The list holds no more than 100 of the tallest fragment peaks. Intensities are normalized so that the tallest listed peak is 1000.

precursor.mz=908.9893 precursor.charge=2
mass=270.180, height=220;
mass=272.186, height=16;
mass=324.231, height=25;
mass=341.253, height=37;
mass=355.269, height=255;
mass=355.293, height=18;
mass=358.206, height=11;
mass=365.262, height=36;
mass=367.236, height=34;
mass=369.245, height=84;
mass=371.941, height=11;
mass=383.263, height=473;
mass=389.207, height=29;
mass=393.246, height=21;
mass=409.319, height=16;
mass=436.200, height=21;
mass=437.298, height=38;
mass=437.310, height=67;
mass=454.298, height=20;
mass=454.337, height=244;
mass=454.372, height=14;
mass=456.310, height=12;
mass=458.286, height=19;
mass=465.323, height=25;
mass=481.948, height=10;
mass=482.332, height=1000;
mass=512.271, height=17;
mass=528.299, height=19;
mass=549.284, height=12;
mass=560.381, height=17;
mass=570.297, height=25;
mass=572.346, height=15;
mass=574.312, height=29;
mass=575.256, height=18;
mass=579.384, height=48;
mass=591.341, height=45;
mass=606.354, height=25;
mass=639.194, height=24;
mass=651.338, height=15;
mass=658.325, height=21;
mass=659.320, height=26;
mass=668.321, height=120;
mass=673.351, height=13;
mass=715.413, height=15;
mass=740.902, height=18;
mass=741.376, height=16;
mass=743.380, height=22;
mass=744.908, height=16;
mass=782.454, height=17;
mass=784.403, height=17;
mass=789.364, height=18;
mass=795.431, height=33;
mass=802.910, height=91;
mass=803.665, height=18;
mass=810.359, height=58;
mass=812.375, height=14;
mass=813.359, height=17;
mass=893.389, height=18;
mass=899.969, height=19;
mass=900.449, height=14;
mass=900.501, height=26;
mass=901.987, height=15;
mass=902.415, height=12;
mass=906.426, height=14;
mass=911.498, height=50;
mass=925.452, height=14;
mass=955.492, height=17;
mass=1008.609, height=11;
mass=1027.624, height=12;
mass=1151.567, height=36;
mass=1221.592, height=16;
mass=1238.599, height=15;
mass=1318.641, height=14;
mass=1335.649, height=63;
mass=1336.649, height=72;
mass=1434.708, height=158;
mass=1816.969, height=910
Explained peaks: {"b3": 270.180, "a4": 355.269, "internal VGLV": 369.245, "b4": 383.263, "y4": 436.200, "a5": 454.337, "b5": 482.332, "y5": 549.284, "b6": 579.384, "y12-H2O^2+": 659.320, "y12^2+": 668.321, "y15^2+": 802.910, "y7": 810.359, "p-H2O^2+": 899.969, "y8-NH3": 906.426, "y10": 1151.567, "y11": 1238.599, "y12": 1335.649, "y12 iso1": 1336.649, "y13": 1434.708, "p": 1816.969}
Interpretation: LVGLVPSDILC[Carbamidomethyl]TISSDK
Estimated confidence: 0.99
Monoisotopic mass: 1815.9652 Da; Precursor error: -0.6 ppm; Matched intensity: 77%; Bond coverage: 9 of 16; Protein match: Vacuolar protein sorting-associated protein 38 (VPS38, Q05919); Protein's organism: Saccharomyces cerevisiae; Precursor neutral mass: 1815.964 Da

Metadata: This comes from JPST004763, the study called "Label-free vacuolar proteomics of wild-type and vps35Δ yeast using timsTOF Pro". organism=Saccharomyces cerevisiae. Conditions of this sample: strain: BY4741; material: isolated vacuoles; genotype: vps35 deletion; time: stationary phase. Proteolytic enzyme: trypsin. For these measurements the instrument was timsTOF Pro.